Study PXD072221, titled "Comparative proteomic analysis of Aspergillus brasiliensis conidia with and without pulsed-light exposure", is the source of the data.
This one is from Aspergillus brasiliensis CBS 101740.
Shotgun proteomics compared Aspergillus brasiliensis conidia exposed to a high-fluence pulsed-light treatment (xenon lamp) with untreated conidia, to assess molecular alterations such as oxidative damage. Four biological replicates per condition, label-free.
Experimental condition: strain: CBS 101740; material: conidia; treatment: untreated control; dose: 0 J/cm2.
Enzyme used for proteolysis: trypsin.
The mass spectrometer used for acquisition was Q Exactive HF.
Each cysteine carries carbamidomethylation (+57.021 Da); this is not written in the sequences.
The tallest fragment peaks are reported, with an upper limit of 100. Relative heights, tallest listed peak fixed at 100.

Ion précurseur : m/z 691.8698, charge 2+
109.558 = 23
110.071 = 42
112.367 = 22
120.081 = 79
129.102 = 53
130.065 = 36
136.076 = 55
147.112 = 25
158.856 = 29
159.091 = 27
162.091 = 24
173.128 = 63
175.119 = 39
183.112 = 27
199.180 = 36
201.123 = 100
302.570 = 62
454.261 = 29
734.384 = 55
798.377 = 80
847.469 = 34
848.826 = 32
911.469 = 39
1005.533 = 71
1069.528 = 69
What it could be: {"ISLSALTEM[+15.9949]VFR": "90%"}
Mods: oxidation on M9
Molecular formula: C61H103N15O19S
Precursor error: -1.8 ppm
Intensity explained: 60%
Bonds covered: 5 of 11
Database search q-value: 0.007
Measured neutral mass: 1381.725 Da
Order not shown by the fragments: I1-S2, S4-A5, T7-F11
Interpreted peaks:
* 120.081 = immonium F
* 173.128 = a2+
* 175.119 = y1+
* 183.112 = b2-H2O+
* 201.123 = b2+
* 454.261 = b5-H2O+
* 734.384 = y6-CH4SO+
* 798.377 = y6+
* 847.469 = y7-CH4SO+
* 911.469 = y7+
* 1005.533 = y9-CH4SO+
* 1069.528 = y9+